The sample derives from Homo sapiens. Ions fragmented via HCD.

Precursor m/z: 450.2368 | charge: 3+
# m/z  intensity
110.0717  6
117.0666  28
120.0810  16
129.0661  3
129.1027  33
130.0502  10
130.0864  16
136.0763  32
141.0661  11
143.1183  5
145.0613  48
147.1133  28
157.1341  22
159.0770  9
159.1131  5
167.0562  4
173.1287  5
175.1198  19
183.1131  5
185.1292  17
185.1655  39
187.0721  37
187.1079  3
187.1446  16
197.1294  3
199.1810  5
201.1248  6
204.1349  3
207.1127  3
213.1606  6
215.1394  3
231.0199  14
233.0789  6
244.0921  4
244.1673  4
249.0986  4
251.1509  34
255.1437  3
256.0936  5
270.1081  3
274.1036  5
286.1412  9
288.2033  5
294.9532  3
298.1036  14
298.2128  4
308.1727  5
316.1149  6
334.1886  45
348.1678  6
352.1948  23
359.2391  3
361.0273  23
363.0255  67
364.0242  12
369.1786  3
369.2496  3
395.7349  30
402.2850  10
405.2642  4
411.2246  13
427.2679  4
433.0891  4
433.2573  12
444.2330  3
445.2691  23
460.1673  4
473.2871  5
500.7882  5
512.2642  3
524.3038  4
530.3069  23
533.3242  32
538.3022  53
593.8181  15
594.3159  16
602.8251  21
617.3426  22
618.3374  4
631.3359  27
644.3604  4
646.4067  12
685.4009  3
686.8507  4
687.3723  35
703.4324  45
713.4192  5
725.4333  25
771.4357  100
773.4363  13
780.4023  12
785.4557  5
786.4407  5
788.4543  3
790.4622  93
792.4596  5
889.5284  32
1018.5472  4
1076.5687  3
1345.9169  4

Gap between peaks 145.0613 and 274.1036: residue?
Taking the difference yields 129.0423, in agreement with glutamate (E), residue mass 129.0426.

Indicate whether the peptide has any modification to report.
None.

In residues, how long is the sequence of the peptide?
A total of 13 residues.

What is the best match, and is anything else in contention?
1. SGEGEVSGLMRKV | very strong

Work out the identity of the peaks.
a2 at 117.0666; b2 at 145.0613; internal GEG at 244.0921; b3-H2O at 256.0936; b3 at 274.1036; internal GEV at 286.1412; internal EGE-H2O at 298.1036; internal EGE at 316.1149; y7^2 at 395.7349; y3 at 402.2850; prec-H2O^3 at 444.2330; y8^2 at 445.2691; b5 at 460.1673; y9-H2O^2 at 500.7882; y4 at 533.3242; y10^2 at 538.3022; y11-H2O^2 at 593.8181; y11-NH3^2 at 594.3159; y11^2 at 602.8251; y12^2 at 631.3359; y5 at 646.4067; y6 at 703.4324; y7-NH3 at 773.4363; y7 at 790.4622; y8 at 889.5284

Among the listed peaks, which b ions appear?
b2, b3 and b5.